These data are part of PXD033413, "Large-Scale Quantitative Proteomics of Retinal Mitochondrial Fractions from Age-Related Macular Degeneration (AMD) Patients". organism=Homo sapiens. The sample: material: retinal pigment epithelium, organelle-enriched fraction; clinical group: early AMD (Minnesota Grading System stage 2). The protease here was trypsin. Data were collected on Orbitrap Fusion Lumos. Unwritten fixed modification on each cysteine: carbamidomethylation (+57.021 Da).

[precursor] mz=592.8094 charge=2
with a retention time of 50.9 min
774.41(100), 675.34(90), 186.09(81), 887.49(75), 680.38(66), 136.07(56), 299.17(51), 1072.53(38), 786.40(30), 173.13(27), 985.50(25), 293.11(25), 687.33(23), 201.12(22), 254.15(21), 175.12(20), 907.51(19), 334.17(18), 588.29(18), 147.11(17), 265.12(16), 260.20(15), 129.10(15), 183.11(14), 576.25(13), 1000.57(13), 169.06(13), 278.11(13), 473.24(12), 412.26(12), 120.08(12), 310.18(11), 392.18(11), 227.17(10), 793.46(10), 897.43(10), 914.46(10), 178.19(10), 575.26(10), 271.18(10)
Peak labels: [(147.11, "y(1)"), (260.20, "y(2)"), (907.51, "y(9)"), (278.11, "b(2)"), (129.10, "y(1)-H2O"), (136.07, "imm Y")]
ID: YNSSSISSVLK - probable
Modifications: none
Molecular formula: C51H85N13O19
Calculated mass: 1183.6085 Da
Precursor error: -3.6 ppm
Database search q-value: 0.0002
Species: Homo sapiens
Measured neutral mass: 1183.604 Da
Residues the ladder does not order: Y1-N2, S3-V9
Likely also present: ANILVSGNEIR, 2+, precursor 593.33. Ions: y(1) 175.12, b(2) 186.09, b(3) 299.17, b(4) 412.26, y(6) 675.34, y(7) 774.41, y(8) 887.49, y(9) 1000.57